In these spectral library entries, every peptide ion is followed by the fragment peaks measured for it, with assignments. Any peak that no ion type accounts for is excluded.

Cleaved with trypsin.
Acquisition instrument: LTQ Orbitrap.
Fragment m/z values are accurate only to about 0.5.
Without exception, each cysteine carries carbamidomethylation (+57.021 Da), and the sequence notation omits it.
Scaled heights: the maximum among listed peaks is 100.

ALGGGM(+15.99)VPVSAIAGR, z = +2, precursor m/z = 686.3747
232.1	6	y2
303.1	10	y3
416.3	7	y4
417.4	2	y4 isotope
485.1	2	b6-H2O
487.3	4	y5
503.1	7	b6
574.3	19	y6
575.3	4	y6 isotope
584.3	15	b7-H2O
594.2	17	y13(2+)
602.1	50	b7
603.1	12	b7 isotope
673.3	5	y7
674.5	2	y7 isotope
677.6	14	precursor-H2O(2+)
770.4	100	y8
771.4	35	y8 isotope
798.3	8	b9
799.2	2	b9 isotope
869.5	16	y9
870.6	6	y9 isotope
1055.4	3	y11-H2O
1056.5	5	y11-NH3
1057.5	2	y11-NH3 isotope
1069.3	9	b12
1070.3	5	b12 isotope
How sure: firm

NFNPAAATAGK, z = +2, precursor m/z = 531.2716
234.0	26	a2
245.0	9	b2-NH3
261.9	74	b2
359.0	6	b3-NH3
360.1	2	b3-NH3 isotope
376.1	26	y4 or b3
400.6	7	y9(2+)
447.2	3	y5
474.3	7	y10(2+)
518.2	3	y6
522.6	57	precursor-H2O(2+)
589.2	2	y7
615.1	3	b6
686.3	90	y8
687.3	29	y8 isotope
800.3	100	y9
801.3	38	y9 isotope
How sure: firm

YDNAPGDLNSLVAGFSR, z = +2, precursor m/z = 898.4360
262.2	2	y2
393.0	5	b3
409.2	3	y3
436.2	6	a4
446.1	2	b4-H2O
447.2	5	b4-NH3
464.0	28	b4
466.2	16	y4
467.3	3	y4 isotope
537.3	43	y5
538.3	13	y5 isotope
636.3	18	y6
637.3	7	y6 isotope
666.9	24	y13(2+)
702.6	12	y14(2+)
716.1	2	b7-NH3
749.4	6	y7
759.5	17	y15(2+)
836.4	8	y8
837.3	4	y8 isotope
846.1	2	b8
889.6	33	precursor-H2O(2+)
943.2	4	b9-NH3
950.4	11	y9
951.3	5	y9 isotope
1029.4	2	b10-H2O
1047.4	2	b10
1063.5	10	y10
1064.5	5	y10 isotope
1178.4	5	y11
1179.5	3	y11 isotope
1235.5	3	y12
1236.4	2	y12 isotope
1242.3	10	b12-NH3
1243.3	5	b12-NH3 isotope
1259.3	16	b12
1260.2	7	b12 isotope
1330.3	13	b13
1331.3	4	b13 isotope
1332.5	100	y13
1333.5	68	y13 isotope
1403.6	2	y14
1404.6	2	y14 isotope
How sure: firm

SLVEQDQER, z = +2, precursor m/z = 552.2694
172.9	15	a2
175.0	5	y1
201.0	16	b2
300.0	12	b3
304.1	11	y2
411.2	2	b4-H2O
429.0	12	b4
430.1	3	b4 isotope
432.1	21	y3
433.1	3	y3 isotope
452.4	100	y7(2+)
530.2	7	y4-NH3
543.5	47	precursor-H2O(2+)
547.3	9	y4
657.2	2	y5-H2O
658.3	2	y5-NH3
672.1	4	b6
673.2	1	b6 isotope
675.3	42	y5
676.3	11	y5 isotope
783.2	2	b7-NH3
800.2	4	b7
801.3	1	b7 isotope
804.3	78	y6
805.3	33	y6 isotope
886.2	2	y7-NH3
903.3	56	y7
904.3	20	y7 isotope
929.2	7	b8
930.3	3	b8 isotope
How sure: firm

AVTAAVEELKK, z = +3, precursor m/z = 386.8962
143.0	6	a2
170.9	11	b2
380.9	46	precursor-H2O(3+)
408.6	3	y7(2+)
444.4	4	y8(2+)
485.9	2	y9-H2O(2+)
494.7	100	y9(2+)
535.2	9	y10-H2O(2+)
544.5	3	y10(2+)
How sure: firm

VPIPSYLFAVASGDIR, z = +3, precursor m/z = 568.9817
288.3	11	y2
403.3	6	y3
460.2	45	y4
461.4	8	y4 isotope
494.7	31	b9(2+)
544.5	56	b10(2+)
547.3	41	y5
548.4	14	y5 isotope
579.8	32	b11(2+)
600.4	15	y6-H2O
601.5	6	y6-H2O isotope
618.5	30	y6
619.4	8	y6 isotope
623.4	100	b12(2+)
642.8	11	b13-H2O(2+)
689.6	9	y13-H2O(2+)
717.5	2	y7
770.5	8	b7
771.4	3	b7 isotope
917.5	13	b8
918.6	8	b8 isotope
1087.5	9	b10
1088.5	4	b10 isotope
How sure: firm